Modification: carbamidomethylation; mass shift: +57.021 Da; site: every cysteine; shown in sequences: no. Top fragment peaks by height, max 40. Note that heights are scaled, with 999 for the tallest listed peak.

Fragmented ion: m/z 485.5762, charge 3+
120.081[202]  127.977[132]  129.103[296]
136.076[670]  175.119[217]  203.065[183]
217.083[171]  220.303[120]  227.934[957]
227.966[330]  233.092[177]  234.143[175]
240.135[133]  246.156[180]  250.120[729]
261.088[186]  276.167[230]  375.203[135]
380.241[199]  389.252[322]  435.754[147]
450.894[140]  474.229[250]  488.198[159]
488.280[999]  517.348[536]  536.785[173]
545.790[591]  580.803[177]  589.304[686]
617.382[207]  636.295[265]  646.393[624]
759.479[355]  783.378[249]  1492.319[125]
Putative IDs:
#1 NYSDSELEKITR - 0.99
Modifications: none; Precursor error: +1.3 ppm; Observed mass: 1453.707 Da; Residues the ladder does not order: N1-Y2, S5-E6
Fragment annotation: 136.08: Y immonium; 175.12: y(1); 203.07: int SD; 217.08: int SE; 250.12: a(2); 261.09: b(2)-NH3; 276.17: y(2); 380.24: y(6)++; 389.25: y(3); 435.75: y(7)-H2O++; 488.28: y(8)++; 517.35: y(4); 536.79: y(9)-H2O++; 545.79: y(9)++; 580.80: y(10)-NH3++; 589.30: y(10)++; 646.39: y(5); 759.48: y(6)

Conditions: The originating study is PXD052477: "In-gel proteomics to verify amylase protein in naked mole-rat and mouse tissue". Species listed for the study: Mus musculus and Heterocephalus glaber. Proteolytic enzyme: trypsin. Peptides were fragmented with HCD and the spectra were recorded on Orbitrap Exploris 480.